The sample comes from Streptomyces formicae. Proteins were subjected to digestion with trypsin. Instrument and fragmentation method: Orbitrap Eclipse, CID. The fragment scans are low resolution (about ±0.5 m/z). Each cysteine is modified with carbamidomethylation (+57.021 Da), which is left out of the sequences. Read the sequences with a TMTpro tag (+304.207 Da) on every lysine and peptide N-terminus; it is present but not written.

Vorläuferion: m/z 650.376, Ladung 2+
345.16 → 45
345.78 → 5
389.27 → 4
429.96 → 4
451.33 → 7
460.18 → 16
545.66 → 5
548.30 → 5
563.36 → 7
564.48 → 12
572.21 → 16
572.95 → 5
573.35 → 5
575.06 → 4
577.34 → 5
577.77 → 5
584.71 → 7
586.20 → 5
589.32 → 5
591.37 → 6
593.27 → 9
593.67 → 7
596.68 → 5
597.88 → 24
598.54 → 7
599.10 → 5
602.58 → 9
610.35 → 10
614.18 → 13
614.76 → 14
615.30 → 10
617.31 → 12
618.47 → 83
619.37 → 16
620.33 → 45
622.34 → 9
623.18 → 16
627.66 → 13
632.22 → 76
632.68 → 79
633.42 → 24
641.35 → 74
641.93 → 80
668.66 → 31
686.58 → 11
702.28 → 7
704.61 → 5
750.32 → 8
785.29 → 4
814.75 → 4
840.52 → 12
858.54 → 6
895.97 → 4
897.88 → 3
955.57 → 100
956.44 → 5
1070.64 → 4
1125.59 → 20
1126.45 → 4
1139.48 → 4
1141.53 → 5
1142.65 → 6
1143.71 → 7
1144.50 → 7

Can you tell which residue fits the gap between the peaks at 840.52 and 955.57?
A difference of 115.05 is observed; it matches aspartate (D), residue mass 115.03.

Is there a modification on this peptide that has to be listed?
No modification to report.

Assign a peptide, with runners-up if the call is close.
HRIEDAVR
ID confidence: high

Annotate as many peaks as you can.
{"y3": 345.16, "y4": 460.18, "y5-NH3": 572.21, "y5": 589.32, "prec-H2O++": 641.35, "y6": 702.28, "b4": 840.52, "y7": 858.54, "b5": 955.57, "b5 isotope": 956.44, "b7": 1125.59, "b7 isotope": 1126.45}